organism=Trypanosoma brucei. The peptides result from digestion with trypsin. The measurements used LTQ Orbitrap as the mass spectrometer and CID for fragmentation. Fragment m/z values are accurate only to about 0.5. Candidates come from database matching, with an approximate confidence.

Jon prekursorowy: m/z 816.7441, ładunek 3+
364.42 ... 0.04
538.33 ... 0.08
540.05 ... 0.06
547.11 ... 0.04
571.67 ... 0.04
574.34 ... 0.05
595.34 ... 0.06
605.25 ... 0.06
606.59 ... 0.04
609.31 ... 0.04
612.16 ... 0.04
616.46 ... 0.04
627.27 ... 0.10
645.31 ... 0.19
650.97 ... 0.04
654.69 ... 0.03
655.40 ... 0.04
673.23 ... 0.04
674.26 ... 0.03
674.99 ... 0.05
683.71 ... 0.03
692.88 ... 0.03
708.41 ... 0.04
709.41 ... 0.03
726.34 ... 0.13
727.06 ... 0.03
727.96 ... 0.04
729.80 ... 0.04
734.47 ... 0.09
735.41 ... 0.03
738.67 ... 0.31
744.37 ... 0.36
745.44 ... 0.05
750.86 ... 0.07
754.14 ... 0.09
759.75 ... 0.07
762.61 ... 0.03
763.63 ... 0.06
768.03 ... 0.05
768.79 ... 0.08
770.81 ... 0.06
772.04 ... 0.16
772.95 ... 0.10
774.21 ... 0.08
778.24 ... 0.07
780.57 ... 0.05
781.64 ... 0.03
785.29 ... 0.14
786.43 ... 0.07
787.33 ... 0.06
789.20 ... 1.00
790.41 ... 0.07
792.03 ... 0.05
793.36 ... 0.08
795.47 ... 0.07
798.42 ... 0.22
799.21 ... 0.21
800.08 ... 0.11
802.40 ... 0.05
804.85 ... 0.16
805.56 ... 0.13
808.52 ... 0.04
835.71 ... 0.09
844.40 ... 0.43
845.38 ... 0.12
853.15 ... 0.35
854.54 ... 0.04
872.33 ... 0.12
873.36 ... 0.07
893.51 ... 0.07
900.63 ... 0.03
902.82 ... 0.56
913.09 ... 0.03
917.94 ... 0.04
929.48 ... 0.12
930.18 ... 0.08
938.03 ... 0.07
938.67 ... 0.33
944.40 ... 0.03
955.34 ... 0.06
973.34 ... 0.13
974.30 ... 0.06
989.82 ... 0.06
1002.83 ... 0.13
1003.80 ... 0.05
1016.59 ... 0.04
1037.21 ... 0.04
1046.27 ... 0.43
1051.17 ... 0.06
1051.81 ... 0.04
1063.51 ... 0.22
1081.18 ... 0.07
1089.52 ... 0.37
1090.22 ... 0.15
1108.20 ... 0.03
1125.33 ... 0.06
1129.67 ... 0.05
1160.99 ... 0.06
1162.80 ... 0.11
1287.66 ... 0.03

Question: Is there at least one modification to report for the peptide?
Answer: No, nothing to report.

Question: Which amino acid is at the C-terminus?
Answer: Lysine, i.e. K.

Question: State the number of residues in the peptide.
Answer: The peptide is 23 residues long.

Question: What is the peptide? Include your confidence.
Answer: GAAASSEAVQTPTDDELRFIQNK (90%)

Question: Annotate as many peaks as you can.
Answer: 805.56 -> y6, 1162.80 -> y9, 738.67 -> y12²⁺, 789.20 -> y13²⁺, 853.15 -> y14²⁺, 902.82 -> y15²⁺, 938.03 -> y16²⁺, 1002.83 -> y17²⁺, 1046.27 -> y18²⁺, 1089.52 -> y19²⁺, 774.21 -> y21³⁺, 574.34 -> b7, 645.31 -> b8, 744.37 -> b9, 872.33 -> b10, 973.34 -> b11, 627.27 -> b8-H2O, 726.34 -> b9-H2O, 929.48 -> y16-NH3²⁺ or y16-H2O²⁺, 745.44 -> b9+i, 873.36 -> b10+i, 974.30 -> b11+i

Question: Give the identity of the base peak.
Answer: The annotation at m/z 789.20 is y13²⁺, which stands for the last 13 residues (TPTDDELRFIQNK), charge 2+.

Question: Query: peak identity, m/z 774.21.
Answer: At m/z 774.21 the ion is y21³⁺, which denotes the last 21 residues (AASSEAVQTPTDDELRFIQNK), charge 3+.